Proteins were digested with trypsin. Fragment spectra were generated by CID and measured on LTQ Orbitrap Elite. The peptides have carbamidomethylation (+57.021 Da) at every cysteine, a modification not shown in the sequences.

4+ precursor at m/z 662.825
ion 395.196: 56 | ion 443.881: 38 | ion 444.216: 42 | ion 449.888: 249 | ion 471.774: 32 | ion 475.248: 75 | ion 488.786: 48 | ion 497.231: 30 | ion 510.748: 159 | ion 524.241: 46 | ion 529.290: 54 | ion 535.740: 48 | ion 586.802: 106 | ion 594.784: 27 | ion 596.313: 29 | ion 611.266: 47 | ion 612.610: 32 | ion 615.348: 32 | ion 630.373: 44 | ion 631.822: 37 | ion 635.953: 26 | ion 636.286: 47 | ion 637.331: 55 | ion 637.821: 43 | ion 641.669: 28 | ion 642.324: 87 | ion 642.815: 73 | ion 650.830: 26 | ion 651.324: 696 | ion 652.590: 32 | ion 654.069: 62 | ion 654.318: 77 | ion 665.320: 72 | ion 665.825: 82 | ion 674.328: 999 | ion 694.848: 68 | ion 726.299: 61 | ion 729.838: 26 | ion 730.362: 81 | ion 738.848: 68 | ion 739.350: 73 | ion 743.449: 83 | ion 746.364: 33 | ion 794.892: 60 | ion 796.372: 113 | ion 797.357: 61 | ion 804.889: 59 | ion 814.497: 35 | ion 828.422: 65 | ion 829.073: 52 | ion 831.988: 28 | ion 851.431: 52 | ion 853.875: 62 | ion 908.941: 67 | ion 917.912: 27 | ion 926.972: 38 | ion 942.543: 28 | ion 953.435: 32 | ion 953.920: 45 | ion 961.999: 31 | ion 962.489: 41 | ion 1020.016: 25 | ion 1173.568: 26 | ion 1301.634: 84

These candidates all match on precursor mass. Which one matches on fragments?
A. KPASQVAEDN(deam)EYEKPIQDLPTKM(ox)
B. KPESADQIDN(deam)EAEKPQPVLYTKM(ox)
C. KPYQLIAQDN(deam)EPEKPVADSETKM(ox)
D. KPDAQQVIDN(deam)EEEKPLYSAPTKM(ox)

KPYQLIAQDN(deam)EPEKPVADSETKM(ox), option C. b and y ions matched to peaks: 2 for A, 3 for B, 25 for C and 3 for D.

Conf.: 98%
Fragment matches: 395.196 -> y3, 449.888 -> y12^3, 471.774 -> b8^2, 497.231 -> y9^2, 524.241 -> y4, 529.290 -> b9^2, 586.802 -> b10^2, 611.266 -> y5, 615.348 -> internal-PYQLI, 630.373 -> b5, 635.953 -> y17^3, 636.286 -> y17^3 iso1, 641.669 -> b17^3, 642.324 -> b11-H2O^2, 642.815 -> b11-NH3^2, 651.324 -> b11^2, 665.320 -> y12-H2O^2, 665.825 -> y12-NH3^2, 674.328 -> y12^2, 726.299 -> y6, 729.838 -> y13-H2O^2, 738.848 -> y13^2, 739.350 -> y13^2 iso1, 743.449 -> b6, 796.372 -> y14^2, 814.497 -> b7, 828.422 -> b14^2, 853.875 -> y15^2, 917.912 -> y16^2, 942.543 -> b8, 953.435 -> y17^2, 961.999 -> b17^2, 1301.634 -> b11